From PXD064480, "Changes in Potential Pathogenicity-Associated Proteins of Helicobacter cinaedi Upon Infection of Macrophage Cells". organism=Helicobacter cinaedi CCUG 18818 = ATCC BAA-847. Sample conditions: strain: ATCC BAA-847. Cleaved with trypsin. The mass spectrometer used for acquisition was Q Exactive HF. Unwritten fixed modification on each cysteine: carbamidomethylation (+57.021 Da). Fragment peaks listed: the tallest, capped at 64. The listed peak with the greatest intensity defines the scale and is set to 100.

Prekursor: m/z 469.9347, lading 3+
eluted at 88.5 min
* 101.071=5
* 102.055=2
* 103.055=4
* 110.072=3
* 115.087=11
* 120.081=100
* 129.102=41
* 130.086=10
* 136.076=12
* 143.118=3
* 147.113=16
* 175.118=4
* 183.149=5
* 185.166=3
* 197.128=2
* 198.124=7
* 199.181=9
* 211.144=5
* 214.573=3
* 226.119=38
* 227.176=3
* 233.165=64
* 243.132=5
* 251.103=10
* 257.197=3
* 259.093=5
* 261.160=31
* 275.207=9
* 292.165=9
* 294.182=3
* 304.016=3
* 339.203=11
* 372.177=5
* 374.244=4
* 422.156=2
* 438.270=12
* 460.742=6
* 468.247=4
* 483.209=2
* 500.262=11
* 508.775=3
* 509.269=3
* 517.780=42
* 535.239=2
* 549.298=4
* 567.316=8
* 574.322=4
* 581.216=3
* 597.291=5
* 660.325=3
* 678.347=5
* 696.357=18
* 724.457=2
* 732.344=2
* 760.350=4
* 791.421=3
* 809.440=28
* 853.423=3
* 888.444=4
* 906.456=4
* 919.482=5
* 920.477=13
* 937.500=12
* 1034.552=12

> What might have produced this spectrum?
FLLPQIEEYKK
Estimated confidence: 99%
Alternatives: none close

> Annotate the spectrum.
101.071 (immonium Q); 102.055 (immonium E); 120.081 (immonium F); 129.102 (y1-H2O); 130.086 (y1-NH3); 136.076 (immonium Y); 147.113 (y1); 183.149 (int LP-CO); 198.124 (int PQ-CO); 199.181 (int LL-CO); 211.144 (int LP); 226.119 (int PQ); 227.176 (int LL); 233.165 (a2); 243.132 (int IE); 257.197 (y2-H2O); 259.093 (int EE); 261.160 (b2); 275.207 (y2); 292.165 (int YK); 339.203 (int LPQ); 372.177 (int IEE); 374.244 (b3); 422.156 (int EEY); 438.270 (y3); 460.742 (y7-NH3 2+); 468.247 (int PQIE); 508.775 (y8-H2O 2+); 509.269 (y8-NH3 2+); 517.780 (y8 2+); 535.239 (int IEEY); 549.298 (y4-H2O); 567.316 (y4); 574.322 (y9 2+); 597.291 (int PQIEE); 678.347 (y5-H2O); 696.357 (y5); 760.350 (int PQIEEY); 809.440 (y6); 919.482 (y7-H2O); 920.477 (y7-NH3); 937.500 (y7); 1034.552 (y8)

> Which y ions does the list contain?
y1, y2, y3, y4, y5, y6, y7, y8 and y9.